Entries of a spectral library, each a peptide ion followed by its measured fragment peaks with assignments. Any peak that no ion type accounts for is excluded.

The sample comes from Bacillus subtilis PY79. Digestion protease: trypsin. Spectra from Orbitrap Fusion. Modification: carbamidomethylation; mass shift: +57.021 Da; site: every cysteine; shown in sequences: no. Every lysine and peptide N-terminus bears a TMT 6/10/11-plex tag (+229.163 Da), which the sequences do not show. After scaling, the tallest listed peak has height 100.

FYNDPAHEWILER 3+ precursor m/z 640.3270
  110.072 = 54.2 = imm. H
  120.081 = 3.6 = imm. F
  136.076 = 6.9 = imm. Y
  175.120 = 20.1 = y1
  209.104 = 4.4 = int AH
  230.171 = 26.1 = intact tag
  239.115 = 5.1 = int HE-CO
  243.135 = 3.4 = int LE
  249.099 = 3.7 = int HE-H2O
  267.110 = 9.8 = int HE
  272.177 = 5.0 = int WI-CO
  287.136 = 3.9 = y2-NH3
  298.120 = 2.5 = int EW-H2O
  300.172 = 3.3 = int WI
  304.163 = 3.0 = y2
  306.157 = 2.6 = int PAH
  316.130 = 6.6 = int EW
  338.147 = 2.5 = int AHE
  349.245 = 6.8 = a1
  377.240 = 18.1 = b1
  400.221 = 6.9 = y3-NH3
  417.247 = 7.4 = y3
  429.215 = 3.7 = int EWI
  453.190 = 3.6 = int HEW
  512.309 = 7.1 = a2
  530.332 = 11.5 = y4
  540.304 = 16.3 = b2
  626.352 = 3.4 = a3
  654.348 = 19.3 = b3
  716.411 = 45.3 = y5
  752.353 = 3.8 = b4-NH3
  769.374 = 100.0 = b4
  827.443 = 6.0 = y6-H2O
  845.454 = 49.6 = y6
  866.428 = 8.5 = b5
  909.470 = 15.4 = a6
  937.465 = 28.6 = b6
  982.514 = 31.6 = y7
  1046.528 = 3.0 = a7
  1053.550 = 8.8 = y8
  1074.529 = 4.6 = b7
  1150.602 = 9.1 = y9
  1203.568 = 6.6 = b8
Conf.: high

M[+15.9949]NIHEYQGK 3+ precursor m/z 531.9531
  101.071 = 4.2 = imm. Q
  110.071 = 100.0 = imm. H
  136.076 = 11.1 = imm. Y
  230.170 = 42.9 = intact tag
  239.114 = 4.2 = int HE-CO
  249.098 = 5.1 = int HE-H2O
  267.109 = 6.7 = int HE
  376.276 = 34.2 = y1
  377.206 = 5.2 = b1
  427.251 = 40.7 = b2-CH4SO
  433.298 = 85.7 = y2
  491.250 = 42.3 = b2
  540.336 = 95.6 = b3-CH4SO
  543.346 = 4.5 = y3-H2O
  544.331 = 33.1 = y3-NH3
  561.357 = 57.4 = y3
  576.339 = 41.5 = a3
  604.334 = 68.0 = b3
  677.395 = 64.0 = b4-CH4SO
  707.393 = 4.2 = y4-NH3
  713.398 = 47.7 = a4
  724.421 = 81.6 = y4
  741.394 = 39.7 = b4
  806.438 = 64.9 = b5-CH4SO
  835.453 = 12.0 = y5-H2O
  842.440 = 6.7 = a5
  853.463 = 47.7 = y5
  870.436 = 24.5 = b5
  969.507 = 8.1 = b6-CH4SO
  990.523 = 16.5 = y6
  1097.553 = 4.3 = b7-CH4SO
Conf.: high

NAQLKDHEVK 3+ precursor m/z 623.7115
  110.071 = 11.1 = imm. H
  230.171 = 99.0 = intact tag
  316.219 = 5.7 = a1
  344.214 = 15.4 = b1
  376.277 = 44.7 = y1
  387.256 = 6.5 = a2
  415.251 = 14.7 = b2
  475.345 = 30.9 = y2
  515.316 = 5.1 = a3
  543.310 = 19.3 = b3
  556.331 = 5.0 = b6-NH3^2
  604.389 = 20.0 = y3
  607.371 = 6.0 = y6^2
  656.395 = 11.1 = b4
  741.447 = 61.9 = y4
  763.460 = 8.0 = y9^2
  1013.657 = 13.9 = b5
  1128.678 = 100.0 = b6
  1237.746 = 6.3 = a7
  1265.739 = 23.5 = b7
  1366.787 = 20.8 = a8
  1394.782 = 35.5 = b8
  1454.872 = 5.0 = y8
  1465.861 = 5.2 = a9
  1493.853 = 14.9 = b9
Conf.: high

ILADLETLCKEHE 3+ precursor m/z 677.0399
  102.055 = 7.8 = imm. E
  110.072 = 21.5 = imm. H
  230.171 = 44.2 = intact tag
  267.110 = 7.7 = y2-H2O
  285.120 = 18.1 = y2
  300.157 = 4.2 = int LAD
  315.261 = 9.9 = a1
  343.256 = 18.6 = b1
  396.153 = 3.5 = y3-H2O
  456.340 = 15.7 = b2
  487.310 = 5.5 = int KE
  518.298 = 7.2 = int CK
  527.378 = 13.9 = b3
  642.405 = 100.0 = b4
  647.342 = 12.1 = int CKE
  732.431 = 5.2 = int TLCK
  755.490 = 34.7 = b5
  760.425 = 5.4 = int LCKE
  771.423 = 12.1 = y4
  784.402 = 5.3 = int CKEH
  856.536 = 5.6 = a6
  884.533 = 35.5 = b6
  914.436 = 3.7 = y5-NH3
  931.454 = 29.1 = y5
  967.570 = 13.3 = b7-H2O
  985.581 = 15.4 = b7
  1044.538 = 13.2 = y6
  1127.577 = 3.7 = y7-H2O
  1145.586 = 13.6 = y7
  1587.961 = 5.8 = a10
  1615.956 = 8.8 = b10
  1717.003 = 7.6 = a11
  1744.999 = 11.6 = b11
Conf.: high